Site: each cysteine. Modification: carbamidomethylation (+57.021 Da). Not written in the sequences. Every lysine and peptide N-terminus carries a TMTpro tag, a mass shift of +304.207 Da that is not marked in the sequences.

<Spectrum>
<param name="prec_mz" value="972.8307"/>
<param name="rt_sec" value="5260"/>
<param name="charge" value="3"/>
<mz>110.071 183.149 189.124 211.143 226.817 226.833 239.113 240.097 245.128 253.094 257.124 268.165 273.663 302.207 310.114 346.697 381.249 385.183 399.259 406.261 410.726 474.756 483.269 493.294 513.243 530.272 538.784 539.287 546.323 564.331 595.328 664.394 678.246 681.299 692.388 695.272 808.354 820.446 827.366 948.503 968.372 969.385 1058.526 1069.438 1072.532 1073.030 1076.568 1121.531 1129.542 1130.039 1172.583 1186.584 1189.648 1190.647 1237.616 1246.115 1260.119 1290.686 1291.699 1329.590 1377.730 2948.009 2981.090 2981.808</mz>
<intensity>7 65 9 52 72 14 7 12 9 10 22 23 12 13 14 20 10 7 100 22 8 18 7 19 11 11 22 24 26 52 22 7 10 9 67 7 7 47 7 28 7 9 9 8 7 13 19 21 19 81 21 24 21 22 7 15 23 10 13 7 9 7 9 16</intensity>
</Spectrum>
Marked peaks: 110.071 -> imm H, 189.124 -> y2, 268.165 -> internal PLG, 302.207 -> y3, 310.114 -> internal GHD, 381.249 -> y4-H2O, 385.183 -> internal QQQ, 399.259 -> y4, 406.261 -> b1, 493.294 -> b2, 513.243 -> internal QQQQ, 546.323 -> y5, 564.331 -> b3, 664.394 -> a4, 692.388 -> b4, 820.446 -> b5, 948.503 -> b6, 1076.568 -> b7, 1129.542 -> b17²⁺, 1189.648 -> b8, 1190.647 -> b8 M+1, 1290.686 -> b9, 1291.699 -> b9 M+1, 1377.730 -> b10
Best hit: TSAQQQQLTSWQEQGHDIFPLGI
Probability: 99%
Mods: only the fixed ones
Elemental formula: C123[13C]7H199N33[15N]2O41
Precursor mass error: -1.2 ppm
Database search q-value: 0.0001
Stretches of unproven order: W11-D17, G22-I23

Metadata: Proteolysis: trypsin. The peptides were measured on Orbitrap Fusion Lumos.